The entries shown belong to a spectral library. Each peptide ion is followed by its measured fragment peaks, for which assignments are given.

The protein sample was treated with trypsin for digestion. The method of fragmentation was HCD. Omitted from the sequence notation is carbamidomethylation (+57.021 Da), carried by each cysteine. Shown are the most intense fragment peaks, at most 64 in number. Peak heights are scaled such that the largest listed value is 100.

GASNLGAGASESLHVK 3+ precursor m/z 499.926
(110.071 73) = H immonium
(115.050 11)
(120.081 12)
(127.087 14)
(129.066 100) = b2
(129.102 36) = y1-H2O
(130.086 25) = y1-NH3
(136.075 19)
(141.066 12) = internal-AS-H2O
(147.113 34) = y1
(155.081 14)
(157.061 18)
(159.077 8) = internal-AS
(169.133 8)
(171.076 19)
(171.112 22) = internal-LG
(174.087 8) = internal-SN-CO
(183.113 19) = internal-SL-H2O
(184.071 11) = internal-SN-H2O
(185.055 15)
(186.087 37) = internal-GAG
(187.107 32)
(189.087 13) = internal-SE-CO
(197.128 11)
(198.087 18) = b3-H2O
(200.139 26) = internal-NL-CO
(201.123 13) = internal-SL
(202.082 73) = internal-SN
(209.139 19) = internal-HV-CO
(216.097 15) = b3
(217.082 10) = internal-SE
(228.134 16) = internal-NL
(229.129 14)
(237.134 37) = internal-HV
(246.181 20) = y2
(251.150 11) = internal-LH
(257.123 9) = internal-GAGA
(267.109 9)
(270.144 8)
(282.144 14)
(285.118 10)
(312.130 8) = b4-H2O
(327.165 9)
(337.151 8)
(338.182 24) = internal-SLH
(355.160 12)
(383.239 43) = y3
(398.204 9)
(408.187 8)
(465.208 8)
(467.225 10) = internal-ESLH
(496.322 11) = y4
(526.263 9)
(536.245 8)
(554.257 20) = b7-NH3
(583.355 35) = y5
(653.330 11)
(654.319 9)
(682.314 12) = b9-NH3
(712.399 17) = y6
(781.391 9)
(799.428 39) = y7
(927.489 23) = y9
(1055.547 14) = y11
How sure: 99%

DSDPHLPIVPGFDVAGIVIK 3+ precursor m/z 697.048
(101.071 17)
(110.071 55) = H immonium
(115.087 9)
(120.081 64) = F immonium
(127.086 50)
(129.102 38) = y1-H2O
(130.086 21) = y1-NH3
(132.102 12)
(136.075 13)
(143.117 8)
(147.112 32) = y1
(155.081 52)
(166.061 10)
(171.113 8)
(171.149 100)
(183.149 10)
(185.164 10)
(197.128 18)
(199.144 33)
(201.122 14)
(207.124 20)
(211.143 8)
(213.159 9)
(223.154 13)
(229.117 10)
(235.118 94)
(237.135 14)
(242.149 49) = internal-AGI
(243.132 23)
(243.156 8)
(251.149 23)
(252.148 9)
(260.196 21) = y2
(270.180 12) = internal-GIV
(283.139 9)
(302.149 12) = internal-PGF
(313.222 9)
(314.170 40)
(341.218 14) = internal-VAGI
(342.201 11)
(343.160 10) = internal-DVAG
(348.202 27) = internal-PHL
(350.218 23)
(359.264 12) = y3
(417.175 42) = internal-PGFD
(427.255 10)
(441.271 9)
(524.209 15) = a5
(529.369 11) = y5
(540.338 8)
(552.203 46) = b5
(558.339 12) = internal-PHLPI
(578.328 17)
(600.407 15) = y6
(637.290 23) = a6
(665.286 36) = b6
(692.415 12)
(699.471 8) = y7
(757.382 10)
(777.467 11)
(814.504 8) = y8
(875.425 11) = b8
(890.555 8)
(1018.593 11) = y10
How sure: 99%

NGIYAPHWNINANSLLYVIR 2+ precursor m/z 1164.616
(162.102 6)
(166.061 22)
(167.092 7)
(169.133 8)
(172.071 52) = b2
(175.119 41) = y1
(197.128 7)
(200.139 5) = internal-NI-CO
(204.086 7)
(207.124 26) = internal-PH-CO
(226.118 11)
(228.134 7) = internal-NI
(229.117 6)
(235.119 100) = internal-PH
(240.135 9)
(243.108 6)
(252.145 5)
(257.160 14) = a3
(267.145 5) = b3-H2O
(268.129 9) = b3-NH3
(271.176 7) = y2-NH3
(283.176 6)
(285.155 82) = b3
(288.147 5)
(288.203 13) = y2
(296.150 9)
(301.128 7) = internal-WN
(306.156 8) = internal-APH
(311.172 10)
(315.168 5) = internal-NSL
(324.143 9)
(334.177 5) = internal-GIY
(387.272 8) = y3
(406.176 7)
(420.176 5)
(421.198 6) = internal-PHW
(431.190 6) = b4-NH3
(448.220 5) = b4
(474.236 7)
(535.246 9)
(550.336 9) = y4
(620.335 5)
(648.327 6) = internal-PHWNI
(663.423 5) = y5
(753.372 6) = b7
(762.361 6)
(856.965 8) = y14^2
(863.536 5) = y7
(977.580 8) = y8
(1048.607 13) = y9
(1162.655 29) = y10
(1173.628 5)
(1219.576 8)
(1275.731 17) = y11
(1372.746 8) = y12-NH3
(1373.769 5)
(1389.786 46) = y12
(1558.805 5)
(1575.865 43) = y13
(1635.828 5)
(1712.922 12) = y14
(1792.955 6) = y15-NH3
(1809.973 44) = y15
(1881.007 7) = y16
How sure: 99%

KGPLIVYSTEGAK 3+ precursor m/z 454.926
(67.685 4)
(69.071 5)
(70.066 28) = P immonium
(72.082 75) = V immonium
(74.061 5) = y1^2
(84.045 14) = E-H2O immonium
(84.081 30) = K-NH3 immonium
(86.097 100) = L/I immonium
(87.056 4)
(88.040 4)
(101.071 5)
(102.055 10) = E immonium
(110.072 9)
(112.087 5)
(120.081 70)
(127.087 3) = internal-GP-CO
(129.102 25) = y1-H2O
(130.086 7) = y1-NH3
(136.076 43) = Y immonium
(141.103 3)
(143.118 10)
(147.113 12) = y1
(155.082 5) = internal-GP
(157.134 7)
(158.093 3)
(159.113 22)
(171.077 3)
(171.113 2)
(173.092 4)
(175.119 18)
(181.097 3)
(183.149 3) = internal-PL-CO
(185.128 3)
(187.107 5)
(201.124 2) = y2-NH3
(205.097 3)
(211.144 4) = internal-PL
(218.151 3) = y2
(245.096 5)
(249.123 3)
(268.166 4) = internal-GPL
(274.186 5)
(275.170 6) = y3
(294.148 2)
(322.187 4)
(327.203 6)
(341.231 3)
(349.127 2)
(351.239 3)
(353.256 3)
(391.202 8)
(393.232 3)
(396.261 4) = b4
(404.216 2) = y4
(442.278 5)
(470.274 11)
(481.353 4) = a5
(483.303 6)
(509.346 5) = b5
(547.301 4)
(582.370 4)
(592.296 5) = y6
(646.369 3)
(721.357 3)
How sure: 98%